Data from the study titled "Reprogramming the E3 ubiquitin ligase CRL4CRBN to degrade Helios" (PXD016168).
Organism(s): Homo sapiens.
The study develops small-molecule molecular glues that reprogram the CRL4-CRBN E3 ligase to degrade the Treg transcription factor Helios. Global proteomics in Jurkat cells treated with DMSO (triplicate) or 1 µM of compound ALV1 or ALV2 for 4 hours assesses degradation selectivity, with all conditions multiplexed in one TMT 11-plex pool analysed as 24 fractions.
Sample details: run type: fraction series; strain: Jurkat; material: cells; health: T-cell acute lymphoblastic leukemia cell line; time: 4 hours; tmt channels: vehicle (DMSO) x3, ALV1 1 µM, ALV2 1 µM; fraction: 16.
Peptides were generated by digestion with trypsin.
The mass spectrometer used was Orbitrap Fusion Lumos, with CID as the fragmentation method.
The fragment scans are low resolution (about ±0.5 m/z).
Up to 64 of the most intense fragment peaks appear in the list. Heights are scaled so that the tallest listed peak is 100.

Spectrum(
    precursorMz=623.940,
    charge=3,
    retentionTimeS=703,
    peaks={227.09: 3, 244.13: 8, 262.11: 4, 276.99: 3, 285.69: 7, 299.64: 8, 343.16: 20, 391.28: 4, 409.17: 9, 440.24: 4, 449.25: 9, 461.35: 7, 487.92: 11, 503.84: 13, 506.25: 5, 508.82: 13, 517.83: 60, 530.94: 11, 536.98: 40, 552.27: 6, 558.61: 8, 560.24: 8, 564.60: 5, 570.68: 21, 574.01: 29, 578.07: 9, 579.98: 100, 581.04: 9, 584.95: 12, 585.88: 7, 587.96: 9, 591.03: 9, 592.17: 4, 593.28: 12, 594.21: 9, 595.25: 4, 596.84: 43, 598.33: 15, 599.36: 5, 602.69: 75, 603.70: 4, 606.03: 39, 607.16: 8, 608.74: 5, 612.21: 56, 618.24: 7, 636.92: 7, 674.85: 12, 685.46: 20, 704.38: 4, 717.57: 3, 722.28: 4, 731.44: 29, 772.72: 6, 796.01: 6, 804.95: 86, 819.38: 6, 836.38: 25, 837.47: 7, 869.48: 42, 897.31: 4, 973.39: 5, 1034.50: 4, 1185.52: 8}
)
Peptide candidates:
1. [+229.1629]-GSSHSPDHPGC[+57.0215]LM[+15.9949]EN (confidence 99%)
Mods: a TMT 6/10/11-plex tag on the N-terminus, carbamidomethylation on C11 and oxidation on M13
Formula: C72[13C]4H117N22[15N]O28S2
Calculated mass: 1868.7984 Da
Matched intensity: 55%
Bonds covered: 9 of 14
Source protein: Snurportin-1 (SNUPN, O95149)
Species: Homo sapiens
Stretches of unproven order: G1-S3, P6-D7, P9-C11
Interpreted peaks:
- y2, 262.11
- y3, 409.17
- y7, 836.38
- y8, 973.39
- y10, 1185.52
- y10²⁺, 593.28
- y11²⁺, 636.92
- b3, 461.35
- b4, 598.33
- b5, 685.46
- b5²⁺, 343.16
- b7, 897.31
- b7²⁺, 449.25
- b8, 1034.50
- b8²⁺, 517.83
- b11²⁺, 674.85
- b12²⁺, 731.44
- b13²⁺, 804.95
- b13³⁺, 536.98
- b14²⁺, 869.48
- b14³⁺, 579.98
- y2-H2O, 244.13
- y7-NH3, 819.38
- b7-H2O²⁺, 440.24
- b8-H2O²⁺, 508.82
- b13-H2O²⁺, 796.01
- parent-H2O³⁺, 618.24
- b4 13C, 599.36
- y7 13C, 837.47